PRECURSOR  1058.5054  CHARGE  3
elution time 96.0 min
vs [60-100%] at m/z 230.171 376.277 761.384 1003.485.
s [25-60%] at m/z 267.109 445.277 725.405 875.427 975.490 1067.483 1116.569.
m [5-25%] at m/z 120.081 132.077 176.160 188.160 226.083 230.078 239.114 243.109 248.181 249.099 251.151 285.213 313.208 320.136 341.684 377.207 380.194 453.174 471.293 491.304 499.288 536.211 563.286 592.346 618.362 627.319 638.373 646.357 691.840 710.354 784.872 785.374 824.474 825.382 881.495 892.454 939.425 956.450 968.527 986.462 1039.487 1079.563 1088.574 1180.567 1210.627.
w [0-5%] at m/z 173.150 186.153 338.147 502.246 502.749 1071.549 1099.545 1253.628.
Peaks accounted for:
tag ion	230.171
y1	376.277
b6-64	1003.485
b4-64	761.384
y4	725.405
b7-64	1116.569
b5-64	875.427
b6	1067.483
y2	491.304
y7	968.527
int HEAD	453.174
y3	638.373
y6	881.495
b2-64	499.288
b3-64	646.357
b1	377.207
b2	563.286
b4	825.382
int HEA-18	320.136
b3	710.354
b7	1180.567
b5	939.425
Imm-F	120.081
y5	824.474
int IHE	380.194
y9	1210.627
a6	1039.487
y8-17	1079.563
b8-64	1253.628
int HEA	338.147
Call: (tmt)-M(ox)WFDNQIHEADTTENQSGVSFDK(tmt)
Match probability: 98%
Could also be: none close
Elemental formula: C132[13C]8H207N33[15N]2O47S
Monoisotopic mass: 3172.4813 Da
Intensity explained: 69%
Bonds covered: 15 of 22
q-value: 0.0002
Protein: Sodium/potassium-transporting ATPase subunit alpha-1 (Atp1a1, Q8VDN2)
Location: 391-413
Taxon: Mus musculus
Observed mass: 3172.494 Da
Order not shown by the fragments: H8-E14, N15-Q16

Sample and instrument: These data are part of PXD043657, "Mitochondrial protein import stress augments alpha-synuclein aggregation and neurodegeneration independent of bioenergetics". Sample: Mus musculus. Experimental condition: material: spinal cord, Triton X-100 insoluble fraction; extract: 0.5% Triton X-100 insoluble fraction. The protein sample was treated with trypsin for digestion. MS/MS acquired on Orbitrap Fusion Lumos.